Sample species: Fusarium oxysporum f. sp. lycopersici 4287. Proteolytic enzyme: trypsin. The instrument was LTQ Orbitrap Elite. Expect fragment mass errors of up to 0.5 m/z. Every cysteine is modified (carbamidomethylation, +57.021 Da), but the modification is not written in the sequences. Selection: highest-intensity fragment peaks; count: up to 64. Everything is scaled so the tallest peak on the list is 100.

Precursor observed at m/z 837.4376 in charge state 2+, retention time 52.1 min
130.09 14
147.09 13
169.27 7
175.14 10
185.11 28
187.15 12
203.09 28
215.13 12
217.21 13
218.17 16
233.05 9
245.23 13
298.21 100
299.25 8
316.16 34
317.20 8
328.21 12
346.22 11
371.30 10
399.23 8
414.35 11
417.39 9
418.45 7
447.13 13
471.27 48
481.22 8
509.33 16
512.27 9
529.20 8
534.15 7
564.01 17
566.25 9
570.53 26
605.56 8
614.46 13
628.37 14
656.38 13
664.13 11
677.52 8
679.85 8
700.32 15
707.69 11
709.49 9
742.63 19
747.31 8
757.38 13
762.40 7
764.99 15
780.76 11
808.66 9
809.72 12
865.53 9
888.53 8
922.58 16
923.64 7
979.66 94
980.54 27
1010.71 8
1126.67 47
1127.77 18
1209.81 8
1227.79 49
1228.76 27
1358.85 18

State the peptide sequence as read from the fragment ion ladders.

Converting the precursor at m/z 837.4376 (2+) to neutral mass gives 1672.861 Da.

y series, read from the C-terminus, beginning at water plus a proton (19.018):
y1 147.09: +128.07 = K/Q
y2 218.17: +71.08 = A
y4 414.35: +196.18 = a gap that may be P + V (this step gives no order)
y5 471.27: +56.92 = G
y6 570.53: +99.26 = V
y7 707.69: +137.16 = H
y8 808.66: +100.97 = T
y9 865.53: +56.87 = G
y10 922.58: +57.05 = G
y11 979.66: +57.08 = G
y12 1126.67: +147.01 = F
y13 1227.79: +101.12 = T
y14 1358.85: +131.06 = M
Final y -> MH+: 315.02 = a gap that may be E + W (this step gives no order)

b series | from N-terminus | start H+ (1.007):
b2 203.09: +202.08 = a gap that may be A + M, or D + S, or T + T (this step gives no order)
b3 316.16: +113.07 = L/I
b4 447.13: +130.97 = M

Sequence with mass gaps: [202.08 Da]LMTFGGGTHVG[196.18 Da]A(K/Q). I and L are not distinguished.

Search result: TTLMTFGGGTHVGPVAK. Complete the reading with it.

202.08 = TT (calculated 202.095)
196.18 = PV (calculated 196.121)
Total: 1672.861 Da calculated, 1672.861 Da from the precursor.

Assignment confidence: 99%
Matched peaks:
- y1-NH3, 130.09
- y1, 147.09
- a2, 175.14
- b2-H2O, 185.11
- b2, 203.09
- y2, 218.17
- b3-H2O, 298.21
- b3, 316.16
- y4, 414.35
- b4, 447.13
- y5, 471.27
- y11-H2O^2+, 481.22
- y12^2+, 564.01
- y6, 570.53
- y13-H2O^2+, 605.56
- y13^2+, 614.46
- b6-H2O, 677.52
- y7, 707.69
- y8, 808.66
- y9, 865.53
- y10, 922.58
- y10 13C, 923.64
- y11, 979.66
- y11 13C, 980.54
- y12, 1126.67
- y12 13C, 1127.77
- y13-H2O, 1209.81
- y13, 1227.79
- y13 13C, 1228.76
- y14, 1358.85